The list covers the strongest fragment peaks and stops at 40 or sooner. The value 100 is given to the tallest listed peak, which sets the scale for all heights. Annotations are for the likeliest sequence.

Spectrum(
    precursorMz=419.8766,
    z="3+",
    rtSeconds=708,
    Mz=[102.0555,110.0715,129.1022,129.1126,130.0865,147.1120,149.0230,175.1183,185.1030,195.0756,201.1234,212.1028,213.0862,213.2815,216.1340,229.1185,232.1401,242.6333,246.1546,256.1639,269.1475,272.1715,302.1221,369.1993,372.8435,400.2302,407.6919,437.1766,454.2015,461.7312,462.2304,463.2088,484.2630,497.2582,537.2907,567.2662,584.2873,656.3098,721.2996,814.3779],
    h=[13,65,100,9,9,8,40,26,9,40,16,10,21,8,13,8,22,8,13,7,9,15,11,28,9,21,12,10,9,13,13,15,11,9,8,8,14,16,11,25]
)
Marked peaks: imm. E at 102.0555, imm. H at 110.0715, imm. R at 129.1126, y1 at 175.1183, b2 at 216.1340, y4++ at 242.6333, y2 at 246.1546, y8++ at 407.6919, y9-H2O++ at 463.2088, y4 at 484.2630, y6 at 656.3098, y8 at 814.3779
Assignment: SKVEGTGDTHAR
Chance of being right: 0.99
Modifications: none | Chemical formula: C50H84N18O20 | Monoisotopic mass: 1256.6109 Da | Backbone bonds with an ion: 6 of 11 | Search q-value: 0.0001 | From protein: Synemin (Synm, Q70IV5) | Taxon: Mus musculus

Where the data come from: Species: Mus musculus. Conditions of this sample: genotype: wild type; material: spleen; extract: integral membrane fraction (carbonate-extracted); time: adult. The peptides result from digestion with trypsin.